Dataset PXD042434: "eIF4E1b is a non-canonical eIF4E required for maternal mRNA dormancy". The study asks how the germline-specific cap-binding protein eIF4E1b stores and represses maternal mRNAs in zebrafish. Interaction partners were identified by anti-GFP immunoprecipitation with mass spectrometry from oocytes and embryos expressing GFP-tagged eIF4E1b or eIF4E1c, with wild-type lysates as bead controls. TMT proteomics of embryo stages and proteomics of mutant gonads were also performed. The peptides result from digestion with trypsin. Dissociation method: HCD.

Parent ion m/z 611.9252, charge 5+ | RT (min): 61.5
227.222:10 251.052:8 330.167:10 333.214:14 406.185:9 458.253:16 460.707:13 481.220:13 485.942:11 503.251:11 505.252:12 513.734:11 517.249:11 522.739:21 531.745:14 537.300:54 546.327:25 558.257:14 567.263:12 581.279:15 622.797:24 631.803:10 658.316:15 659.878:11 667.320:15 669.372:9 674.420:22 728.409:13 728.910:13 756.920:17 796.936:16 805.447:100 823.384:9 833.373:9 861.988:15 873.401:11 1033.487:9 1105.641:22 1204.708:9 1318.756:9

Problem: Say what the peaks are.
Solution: y3 (333.21), y5 (546.33), y6 (674.42), y10 (1105.64), y11 (1204.71), y12 (1318.76), y12++ (659.88), y13++ (728.41), y13+++ (485.94), y14++ (756.92), y15++ (805.45), y15+++ (537.30), y16++ (861.99), b3 (330.17), b8++ (460.71), b9 (1033.49), b9++ (517.25), b10++ (581.28), b11++ (631.80), b12++ (667.32), y15-NH3++ (796.94), b11-H2O++ (622.80), b12-H2O++ (658.32), PGHN internal (406.19), PGHNV internal (505.25), y13++ 13C (728.91)

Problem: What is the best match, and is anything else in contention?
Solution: SIEMHHQGLQTALPGHNVGFNIKNVSVK
Match confidence: firm, 99%

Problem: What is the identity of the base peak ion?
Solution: The m/z 805.447 peak is y15++, meaning the last 15 residues (PGHNVGFNIKNVSVK), charge 2+.

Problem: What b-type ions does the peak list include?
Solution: b3, b8, b9, b10, b11 and b12.